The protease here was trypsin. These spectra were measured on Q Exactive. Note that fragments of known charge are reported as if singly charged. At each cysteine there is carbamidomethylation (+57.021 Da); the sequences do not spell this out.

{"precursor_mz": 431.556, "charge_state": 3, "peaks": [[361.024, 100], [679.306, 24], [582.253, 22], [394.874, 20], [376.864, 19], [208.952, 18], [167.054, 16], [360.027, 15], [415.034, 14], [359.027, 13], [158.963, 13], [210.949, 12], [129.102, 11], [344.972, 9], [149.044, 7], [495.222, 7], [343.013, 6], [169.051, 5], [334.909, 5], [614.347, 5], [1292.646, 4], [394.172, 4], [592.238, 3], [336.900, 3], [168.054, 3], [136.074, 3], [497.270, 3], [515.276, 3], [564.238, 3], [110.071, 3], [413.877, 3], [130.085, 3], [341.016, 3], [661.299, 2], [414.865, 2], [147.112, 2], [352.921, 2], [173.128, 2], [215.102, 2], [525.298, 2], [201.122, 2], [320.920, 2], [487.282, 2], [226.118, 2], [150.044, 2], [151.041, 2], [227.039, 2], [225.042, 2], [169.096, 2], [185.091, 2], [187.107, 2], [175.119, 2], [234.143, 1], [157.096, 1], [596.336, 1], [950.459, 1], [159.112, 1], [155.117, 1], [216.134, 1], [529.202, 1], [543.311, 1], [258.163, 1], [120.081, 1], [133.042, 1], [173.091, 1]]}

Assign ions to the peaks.
y(1) (147.112), y(2) (234.143), y(3) (394.172), y(4) (495.222), y(5) (582.253), y(6) (679.306), y(9) (950.459), b(2) (215.102), b(5) (543.311), b(6) (614.347), y(1)-H2O (129.102), y(1)-NH3 (130.085), y(2)-H2O (216.134), y(5)-H2O (564.238), y(6)-H2O (661.299), b(5)-H2O (525.298), b(6)-H2O (596.336), a(2) (187.107), p (1292.646), immonium C(cam) (133.042)

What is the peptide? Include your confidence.
VDKTVAPSTCSK (0.99)

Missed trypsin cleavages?
Missed after K3; count 1.